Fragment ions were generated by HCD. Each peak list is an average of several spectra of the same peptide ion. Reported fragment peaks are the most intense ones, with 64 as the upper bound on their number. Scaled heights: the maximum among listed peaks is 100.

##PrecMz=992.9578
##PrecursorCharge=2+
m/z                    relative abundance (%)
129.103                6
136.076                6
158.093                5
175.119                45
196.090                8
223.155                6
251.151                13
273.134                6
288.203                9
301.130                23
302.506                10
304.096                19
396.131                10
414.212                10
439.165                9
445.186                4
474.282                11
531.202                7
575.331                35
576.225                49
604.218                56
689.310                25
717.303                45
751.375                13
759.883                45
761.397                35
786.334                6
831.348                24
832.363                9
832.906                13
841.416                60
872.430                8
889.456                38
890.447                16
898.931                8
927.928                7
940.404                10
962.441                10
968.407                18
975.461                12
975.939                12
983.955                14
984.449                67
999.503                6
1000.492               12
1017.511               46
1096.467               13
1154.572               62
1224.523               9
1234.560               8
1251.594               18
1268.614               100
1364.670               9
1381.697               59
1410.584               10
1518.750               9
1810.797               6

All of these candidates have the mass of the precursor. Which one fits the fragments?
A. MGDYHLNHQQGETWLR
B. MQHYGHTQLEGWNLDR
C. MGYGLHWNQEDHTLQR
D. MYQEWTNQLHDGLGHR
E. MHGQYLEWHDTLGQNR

Choice A (MGDYHLNHQQGETWLR). Series b and y, matched ions: 23 for A, 3 for B, 3 for C, 2 for D and 2 for E.

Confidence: firm
Fragment annotation:
136.076 immonium Y
158.093 y1-NH3
175.119 y1
223.155 HL-CO internal
251.151 HL internal
273.134 YH-CO internal
288.203 y2
301.130 YH internal
304.096 b3
414.212 YHL internal
474.282 y3
575.331 y4
576.225 a5
604.218 b5
689.310 a6
717.303 b6
751.375 y12-NH3++
759.883 y12++
761.397 y6
831.348 b7
832.363 b7 iso1
832.906 y13-NH3++
841.416 y13++
872.430 y7-NH3
889.456 y7
890.447 y7 iso1
898.931 y14++
940.404 a8
968.407 b8
983.955 p-H2O++
984.449 p-NH3++
999.503 y8-H2O
1000.492 y8-NH3
1017.511 y8
1096.467 b9
1154.572 y9
1224.523 b10
1251.594 y10-NH3
1268.614 y10
1364.670 y11-NH3
1381.697 y11
1410.584 b12
1518.750 y12
1810.797 b15